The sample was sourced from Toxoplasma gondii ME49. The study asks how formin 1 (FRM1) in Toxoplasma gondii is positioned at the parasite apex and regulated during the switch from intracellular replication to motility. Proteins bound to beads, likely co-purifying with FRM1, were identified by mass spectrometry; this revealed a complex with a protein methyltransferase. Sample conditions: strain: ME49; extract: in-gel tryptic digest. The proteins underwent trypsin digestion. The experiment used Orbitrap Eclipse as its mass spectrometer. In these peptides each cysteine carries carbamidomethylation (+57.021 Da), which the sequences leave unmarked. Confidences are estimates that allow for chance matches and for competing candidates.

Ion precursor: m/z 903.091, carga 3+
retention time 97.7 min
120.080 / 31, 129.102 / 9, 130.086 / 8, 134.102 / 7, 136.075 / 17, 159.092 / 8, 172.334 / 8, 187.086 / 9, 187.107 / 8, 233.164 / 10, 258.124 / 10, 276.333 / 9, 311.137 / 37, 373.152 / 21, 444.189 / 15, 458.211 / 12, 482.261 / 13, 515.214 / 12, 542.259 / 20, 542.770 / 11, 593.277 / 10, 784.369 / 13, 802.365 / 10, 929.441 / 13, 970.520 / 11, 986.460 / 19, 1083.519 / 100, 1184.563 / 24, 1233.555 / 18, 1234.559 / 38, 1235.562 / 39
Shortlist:
#1 AWDAASTVIITCSFTPGSCSLTAYK | fairly confident
Modified residues: only the fixed ones
Formula: C119H183N29O39S2
Calculated mass: 2706.2669 Da
Matched intensity: 58%
Backbone bonds with an ion: 9 of 24
Organism: Toxoplasma gondii
Measured neutral mass: 2706.251 Da
Labelled peaks:
120.080 / 31 (imm(F)), 129.102 / 9 (y1-H2O), 130.086 / 8 (y1-NH3), 134.102 / 7 (unknown), 136.075 / 17 (imm(Y)), 159.092 / 8 (imm(W)), 172.334 / 8 (unknown), 187.086 / 9 (unknown), 187.107 / 8 (unknown), 233.164 / 10 (unknown), 258.124 / 10 (b2), 276.333 / 9 (unknown), 311.137 / 37 (unknown), 373.152 / 21 (b3), 444.189 / 15 (b4), 458.211 / 12 (unknown), 482.261 / 13 (y4), 515.214 / 12 (unknown), 542.259 / 20 (y10(2+)), 542.770 / 11 (unknown), 593.277 / 10 (unknown), 784.369 / 13 (b8-H2O), 802.365 / 10 (b8), 929.441 / 13 (y8), 970.520 / 11 (unknown), 986.460 / 19 (y9), 1083.519 / 100 (y10), 1184.563 / 24 (y11), 1233.555 / 18 (unknown), 1234.559 / 38 (unknown), 1235.562 / 39 (unknown)